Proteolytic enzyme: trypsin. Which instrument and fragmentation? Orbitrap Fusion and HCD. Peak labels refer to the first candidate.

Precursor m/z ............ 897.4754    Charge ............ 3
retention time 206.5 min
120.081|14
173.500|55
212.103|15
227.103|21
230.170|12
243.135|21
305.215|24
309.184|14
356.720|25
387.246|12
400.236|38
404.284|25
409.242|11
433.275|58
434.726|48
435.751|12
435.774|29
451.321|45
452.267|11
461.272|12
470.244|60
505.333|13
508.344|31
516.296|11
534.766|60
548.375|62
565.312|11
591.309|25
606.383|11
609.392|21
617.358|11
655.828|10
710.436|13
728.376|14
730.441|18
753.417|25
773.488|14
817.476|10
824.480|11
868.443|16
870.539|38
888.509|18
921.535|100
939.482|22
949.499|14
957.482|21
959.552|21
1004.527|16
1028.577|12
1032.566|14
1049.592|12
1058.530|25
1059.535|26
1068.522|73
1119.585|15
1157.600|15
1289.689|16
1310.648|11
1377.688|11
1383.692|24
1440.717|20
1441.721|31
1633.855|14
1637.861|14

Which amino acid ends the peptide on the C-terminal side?
K, lysine.

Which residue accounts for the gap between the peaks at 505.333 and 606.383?
A residue mass of 101.048, that of threonine (T), matches the observed gap of 101.050.

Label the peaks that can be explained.
  451.321 y1 +K[+304.2071]
  508.344 y2 +G
  609.392 y3 +T
  710.436 y4 +T
  824.480 y5 +N
  921.535 y6 +P
  461.272 y6++
  1049.592 y7 +Q
  617.358 y9++ +AI
  404.284 b1 +[+304.2071]-V
  505.333 b2 +T
  606.383 b3 +T
  753.417 b4 +M[+15.9949]
  868.443 b5 +D
  939.482 b6 +A
  1068.522 b7 +E
  1310.648 b9 +LE
  452.267 y6-H2O++
  1032.566 y7-NH3
  516.296 y7-H2O++
  1004.527 b7-CH4SO
  120.081 immonium F
  305.215 whole tag

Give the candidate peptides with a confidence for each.
#1 [+304.2071]-VTTM[+15.9949]DAELEFAIQPNTTGK[+304.2071] (confident)

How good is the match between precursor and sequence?
Compared with the calculated m/z (897.4783), the error amounts to -3.2 ppm.

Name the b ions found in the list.
b1, b2, b3, b4, b5, b6, b7 and b9.